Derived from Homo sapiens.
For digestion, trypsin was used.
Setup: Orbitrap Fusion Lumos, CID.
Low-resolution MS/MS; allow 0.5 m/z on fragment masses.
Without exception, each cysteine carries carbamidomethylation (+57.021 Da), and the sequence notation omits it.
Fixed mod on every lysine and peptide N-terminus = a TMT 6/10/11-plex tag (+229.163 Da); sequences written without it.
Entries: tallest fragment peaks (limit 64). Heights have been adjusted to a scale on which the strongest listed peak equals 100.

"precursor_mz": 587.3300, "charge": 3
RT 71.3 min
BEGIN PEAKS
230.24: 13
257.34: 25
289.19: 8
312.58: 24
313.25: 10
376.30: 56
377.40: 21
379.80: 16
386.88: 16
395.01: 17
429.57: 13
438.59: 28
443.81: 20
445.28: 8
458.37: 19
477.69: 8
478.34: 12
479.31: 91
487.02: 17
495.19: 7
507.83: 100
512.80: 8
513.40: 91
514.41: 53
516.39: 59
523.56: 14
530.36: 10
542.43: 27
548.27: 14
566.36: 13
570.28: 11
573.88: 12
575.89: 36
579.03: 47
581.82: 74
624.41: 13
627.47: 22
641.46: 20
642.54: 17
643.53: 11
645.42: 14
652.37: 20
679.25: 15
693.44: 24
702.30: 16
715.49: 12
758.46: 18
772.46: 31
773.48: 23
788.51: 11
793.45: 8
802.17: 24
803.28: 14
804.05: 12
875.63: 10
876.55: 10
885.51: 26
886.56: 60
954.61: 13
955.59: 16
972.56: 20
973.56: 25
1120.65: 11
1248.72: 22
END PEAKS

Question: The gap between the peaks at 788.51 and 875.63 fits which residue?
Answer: Observed difference: 87.12. Matching residue: serine (S). Residue mass: 87.03.

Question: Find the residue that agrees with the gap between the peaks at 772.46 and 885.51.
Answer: Between the peaks lies a gap of 113.05, matching leucine or isoleucine (L/I), for which the residue mass is 113.08.

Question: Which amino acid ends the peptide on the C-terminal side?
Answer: Lysine, written K.

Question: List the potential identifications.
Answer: LDEQGLSFQHK, probability 0.99

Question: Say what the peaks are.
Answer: y1+ (376.30); y2+ (513.40); y2++ (257.34); y3+ (641.46); y4+ (788.51); y4++ (395.01); y5+ (875.63); y5++ (438.59); y6++ (495.19); y7++ (523.56); b2+ (458.37); b4+ (715.49); b5+ (772.46); b5++ (386.88); b6+ (885.51); b7+ (972.56); b7++ (487.02); b9++ or y3-NH3+ (624.41); y1+ isotope (377.40)